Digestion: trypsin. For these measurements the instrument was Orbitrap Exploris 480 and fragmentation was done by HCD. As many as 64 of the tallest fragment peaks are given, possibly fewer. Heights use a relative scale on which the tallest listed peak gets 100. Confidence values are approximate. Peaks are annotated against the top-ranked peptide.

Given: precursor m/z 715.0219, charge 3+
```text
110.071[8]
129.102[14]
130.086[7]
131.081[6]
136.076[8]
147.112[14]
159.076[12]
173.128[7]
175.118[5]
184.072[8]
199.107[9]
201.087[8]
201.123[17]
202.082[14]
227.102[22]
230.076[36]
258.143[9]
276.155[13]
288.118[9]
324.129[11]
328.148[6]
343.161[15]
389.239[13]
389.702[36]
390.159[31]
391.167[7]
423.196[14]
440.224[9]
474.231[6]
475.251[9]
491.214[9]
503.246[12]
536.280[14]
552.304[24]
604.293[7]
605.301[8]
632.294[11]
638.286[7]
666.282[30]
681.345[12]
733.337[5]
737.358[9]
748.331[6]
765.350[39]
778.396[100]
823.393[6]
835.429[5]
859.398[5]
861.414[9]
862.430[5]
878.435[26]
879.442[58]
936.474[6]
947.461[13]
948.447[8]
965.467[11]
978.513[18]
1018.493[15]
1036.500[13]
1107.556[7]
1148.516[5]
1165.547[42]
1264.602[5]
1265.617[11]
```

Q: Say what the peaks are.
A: 147.11 (y1 +K) | 276.16 (y2 +E) | 389.24 (y3 +I) | 552.30 (y4 +Y) | 681.35 (y5 +E) | 778.40 (y6 +P) | 389.70 (y6++) | 879.44 (y7 +T) | 440.22 (y7++) | 978.51 (y8 +V) | 1107.56 (y9 +E) | 1265.62 (y11 +SA) | 230.08 (b2 +ND) | 343.16 (b3 +I) | 666.28 (b6 +ADH) | 765.35 (b7 +V) | 878.44 (b8 +I) | 965.47 (b9 +S) | 1036.50 (b10 +A) | 1165.55 (b11 +E) | 129.10 (y1-H2O) | 130.09 (y1-NH3) | 258.14 (y2-H2O) | 748.33 (b7-NH3) | 861.41 (b8-NH3) | 947.46 (b9-H2O) | 948.45 (b9-NH3) | 474.23 (b9-H2O++) | 1018.49 (b10-H2O) | 1148.52 (b11-NH3) | 202.08 (a2) | 638.29 (a6) | 737.36 (a7) | 131.08 (internal-SA-CO) | 159.08 (internal-SA) | 173.13 (internal-IS-CO) | 199.11 (internal-TP) | 201.09 (internal-AE) | 201.12 (internal-IS) | 227.10 (internal-PE) | 288.12 (internal-SAE) | 324.13 (internal-ADH) | 328.15 (internal-TPE) | 423.20 (internal-ADHV) | 491.21 (internal-TPEY) | 503.25 (internal-PEYI) | 632.29 (internal-PEYIE) | 110.07 (H immonium) | 136.08 (Y immonium)

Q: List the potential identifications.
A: NDIADHVISAEVTPEYIEK
Chance of being right: 99%

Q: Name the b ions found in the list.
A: b2, b3, b6, b7, b8, b9, b10 and b11.

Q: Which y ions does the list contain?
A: y1, y2, y3, y4, y5, y6, y7, y8, y9 and y11.